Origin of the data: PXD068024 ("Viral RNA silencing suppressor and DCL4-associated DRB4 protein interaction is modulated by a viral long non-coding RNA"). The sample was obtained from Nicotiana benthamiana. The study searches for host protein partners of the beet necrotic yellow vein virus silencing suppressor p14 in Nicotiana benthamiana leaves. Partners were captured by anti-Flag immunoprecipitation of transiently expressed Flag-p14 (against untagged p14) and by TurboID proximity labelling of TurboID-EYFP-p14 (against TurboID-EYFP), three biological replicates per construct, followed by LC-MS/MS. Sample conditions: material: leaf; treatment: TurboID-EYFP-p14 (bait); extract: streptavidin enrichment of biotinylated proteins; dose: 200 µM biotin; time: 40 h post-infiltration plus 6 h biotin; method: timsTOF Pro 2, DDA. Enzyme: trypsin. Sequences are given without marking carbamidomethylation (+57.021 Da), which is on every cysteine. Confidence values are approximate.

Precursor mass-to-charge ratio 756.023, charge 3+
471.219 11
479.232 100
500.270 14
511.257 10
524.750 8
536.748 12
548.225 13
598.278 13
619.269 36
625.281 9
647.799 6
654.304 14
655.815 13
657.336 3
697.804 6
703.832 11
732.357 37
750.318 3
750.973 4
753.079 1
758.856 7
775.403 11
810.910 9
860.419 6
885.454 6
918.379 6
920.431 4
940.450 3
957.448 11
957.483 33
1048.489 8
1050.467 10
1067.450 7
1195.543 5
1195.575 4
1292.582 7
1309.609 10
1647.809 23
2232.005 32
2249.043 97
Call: KELEQQEYFNPQIADEER (probable, 90%)
Modified residues: none; Monoisotopic mass: 2265.0550 Da; Matched intensity: 52%; Backbone bonds with an ion: 8 of 17; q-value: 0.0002; Residues the ladder does not order: K1-E4, Q5-Y8, D15-R18
Peak assignments:
471.219 11 n/a
479.232 100 y8++
500.270 14 b4
511.257 10 n/a
524.750 8 b8++
536.748 12 n/a
548.225 13 y4
598.278 13 b9++
619.269 36 y5
625.281 9 n/a
647.799 6 n/a
654.304 14 int. PQIADE
655.815 13 n/a
657.336 3 n/a
697.804 6 n/a
703.832 11 b11++
732.357 37 y6
750.318 3 n/a
750.973 4 n/a
753.079 1 n/a
758.856 7 b12-H2O++
775.403 11 n/a
810.910 9 n/a
860.419 6 y7
885.454 6 n/a
918.379 6 n/a
920.431 4 n/a
940.450 3 y8-NH3
957.448 11 y8
957.483 33 n/a
1048.489 8 b8
1050.467 10 n/a
1067.450 7 n/a
1195.543 5 n/a
1195.575 4 b9
1292.582 7 b10-NH3
1309.609 10 b10
1647.809 23 b13
2232.005 32 n/a
2249.043 97 n/a